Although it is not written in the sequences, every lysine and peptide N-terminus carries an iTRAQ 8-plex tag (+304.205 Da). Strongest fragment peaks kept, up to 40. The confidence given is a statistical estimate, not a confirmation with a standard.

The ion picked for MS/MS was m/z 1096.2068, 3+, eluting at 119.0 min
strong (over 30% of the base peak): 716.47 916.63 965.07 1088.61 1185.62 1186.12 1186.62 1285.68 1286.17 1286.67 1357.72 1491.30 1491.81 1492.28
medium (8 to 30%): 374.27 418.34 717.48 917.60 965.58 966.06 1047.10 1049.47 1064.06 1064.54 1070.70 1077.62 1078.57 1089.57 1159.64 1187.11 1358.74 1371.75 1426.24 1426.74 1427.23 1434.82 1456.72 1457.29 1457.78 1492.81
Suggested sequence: LQAALDNEAGGRPAMEPGN[+0.9840]GSLDLGGDAAGR at M+1, 90%
Modifications: deamidation on N19; Elemental formula: C128[13C]7H221N42[15N]O50S; Calculated mass: 3284.5998 Da; Bond coverage: 8 of 30; Taxon: Rattus norvegicus; Measured neutral mass: 3285.599 Da (M+1 peak); Order not fixed by the main ion series: Q2-D6, N7-E8, A9-E16, P17-N19, G20-D23, L24-D27, A29-R31
Labelled peaks:
mz,ion
716.47,y8
1088.61,y12
916.63,b6
1285.68,b23^2
1185.62,y25^2
1492.28,b28^2
965.07,b16^2
1357.72,y15
1089.57,y12+i
374.27,y4
717.48,y8+i
1064.06,y23^2
1456.72,b27^2
1358.74,y15+i
1434.82,y30^2
418.34,b1
1159.64,b8
917.60,b6+i

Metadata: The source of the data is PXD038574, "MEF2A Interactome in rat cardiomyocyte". Taxonomy: Rattus norvegicus. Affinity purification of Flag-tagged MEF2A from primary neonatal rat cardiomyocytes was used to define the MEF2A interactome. Conditions of this sample: strain: Sprague Dawley; material: primary neonatal cardiomyocytes; treatment: anti-Flag immunoprecipitation; medium: DMEM/F12 with 10% fetal bovine serum; mixed conditions: 3 Flag-MEF2A transfected and 3 non-transfected control IPs. Cleaved with trypsin. Spectra were acquired by CID fragmentation; the instrument was Orbitrap Fusion. Expect fragment mass errors of up to 0.5 m/z.